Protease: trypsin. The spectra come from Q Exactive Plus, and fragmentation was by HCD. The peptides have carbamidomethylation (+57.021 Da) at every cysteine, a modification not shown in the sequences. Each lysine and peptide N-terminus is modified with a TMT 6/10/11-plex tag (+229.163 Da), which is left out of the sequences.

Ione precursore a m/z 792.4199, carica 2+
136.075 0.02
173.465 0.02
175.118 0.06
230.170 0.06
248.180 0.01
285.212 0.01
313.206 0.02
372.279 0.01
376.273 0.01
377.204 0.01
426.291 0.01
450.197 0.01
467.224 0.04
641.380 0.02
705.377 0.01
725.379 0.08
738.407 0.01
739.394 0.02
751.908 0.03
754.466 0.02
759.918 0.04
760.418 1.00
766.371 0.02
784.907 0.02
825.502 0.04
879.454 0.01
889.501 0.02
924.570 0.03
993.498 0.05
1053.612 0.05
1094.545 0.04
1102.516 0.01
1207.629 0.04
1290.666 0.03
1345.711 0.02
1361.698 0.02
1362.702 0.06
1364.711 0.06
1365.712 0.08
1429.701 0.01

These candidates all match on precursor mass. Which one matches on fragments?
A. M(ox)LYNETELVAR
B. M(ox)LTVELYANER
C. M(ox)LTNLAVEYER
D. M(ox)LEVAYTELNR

Select C (M(ox)LTNLAVEYER). Totals of matched b and y ions: 4 for A, 5 for B, 10 for C and 4 for D.

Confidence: 0.99
Peak annotations: 175.12 y(1), 467.22 y(3), 766.37 y(6), 879.45 y(7), 993.50 y(8), 1094.55 y(9), 1207.63 y(10), 377.20 b(1), 705.38 b(4), 889.50 b(6), 450.20 y(3)-NH3, 426.29 b(2)-CH4SO, 641.38 b(4)-CH4SO, 754.47 b(5)-CH4SO, 825.50 b(6)-CH4SO, 924.57 b(7)-CH4SO, 1053.61 b(8)-CH4SO, 1345.71 b(10)-CH4SO, 760.42 p-CH4SO++, 136.08 Imm-Y, 230.17 tag ion